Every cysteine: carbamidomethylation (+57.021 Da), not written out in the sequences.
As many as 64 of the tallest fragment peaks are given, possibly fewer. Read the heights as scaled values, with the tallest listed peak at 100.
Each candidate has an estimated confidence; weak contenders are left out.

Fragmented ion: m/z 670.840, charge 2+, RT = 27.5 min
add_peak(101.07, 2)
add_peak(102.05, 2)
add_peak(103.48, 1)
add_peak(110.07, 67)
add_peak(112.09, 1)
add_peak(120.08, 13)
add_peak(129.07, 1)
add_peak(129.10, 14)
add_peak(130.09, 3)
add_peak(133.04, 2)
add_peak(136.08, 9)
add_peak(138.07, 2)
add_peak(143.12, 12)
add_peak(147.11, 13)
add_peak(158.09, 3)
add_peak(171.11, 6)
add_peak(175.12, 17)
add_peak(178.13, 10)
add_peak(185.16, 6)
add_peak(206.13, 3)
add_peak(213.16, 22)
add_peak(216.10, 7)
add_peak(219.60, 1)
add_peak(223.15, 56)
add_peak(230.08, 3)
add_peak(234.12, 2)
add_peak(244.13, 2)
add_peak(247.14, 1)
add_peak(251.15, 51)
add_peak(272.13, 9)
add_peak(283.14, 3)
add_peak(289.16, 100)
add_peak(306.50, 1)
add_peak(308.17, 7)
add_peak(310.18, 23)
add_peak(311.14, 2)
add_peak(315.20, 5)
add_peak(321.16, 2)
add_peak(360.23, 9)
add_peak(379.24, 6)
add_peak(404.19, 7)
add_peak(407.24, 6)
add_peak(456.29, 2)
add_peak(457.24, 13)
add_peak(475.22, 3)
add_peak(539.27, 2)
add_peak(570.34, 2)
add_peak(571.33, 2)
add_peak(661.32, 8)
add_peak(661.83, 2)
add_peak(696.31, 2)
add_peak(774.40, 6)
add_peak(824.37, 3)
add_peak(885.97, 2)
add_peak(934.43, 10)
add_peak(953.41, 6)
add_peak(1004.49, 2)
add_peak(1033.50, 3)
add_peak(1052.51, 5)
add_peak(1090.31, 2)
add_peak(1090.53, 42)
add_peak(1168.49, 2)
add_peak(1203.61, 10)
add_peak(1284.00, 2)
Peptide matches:
  HIGVCISVAN(deam)NR (low, 50%)
  HLGVCISVAN(deam)NR (low, 50%)
Annotation (first sequence): {"175.12": "y1", "289.16": "y2", "404.19": "y3", "475.22": "y4", "661.32": "y6", "774.40": "y7", "934.43": "y8", "1033.50": "y9", "1090.53": "y10", "1203.61": "y11", "251.15": "b2", "308.17": "b3", "407.24": "b4", "1052.51": "b10", "158.09": "y1-NH3", "272.13": "y2-NH3", "223.15": "a2", "379.24": "a4", "661.83": "p-H2O++", "143.12": "int(IG-CO)", "171.11": "int(IG)", "230.08": "int(N(deam)N)", "110.07": "imm(H)", "112.09": "imm(R-NH3)", "133.04": "imm(C(cam))"}

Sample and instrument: Species of origin: Homo sapiens. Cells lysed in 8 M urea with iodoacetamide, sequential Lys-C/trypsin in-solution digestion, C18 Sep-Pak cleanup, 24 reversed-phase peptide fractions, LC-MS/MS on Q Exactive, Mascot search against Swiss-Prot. Sample details: run type: fraction series; strain: MHCC97H; material: cells; health: hepatocellular carcinoma; method: Q Exactive, data-dependent LC-MS/MS. Which fragmentation method? HCD.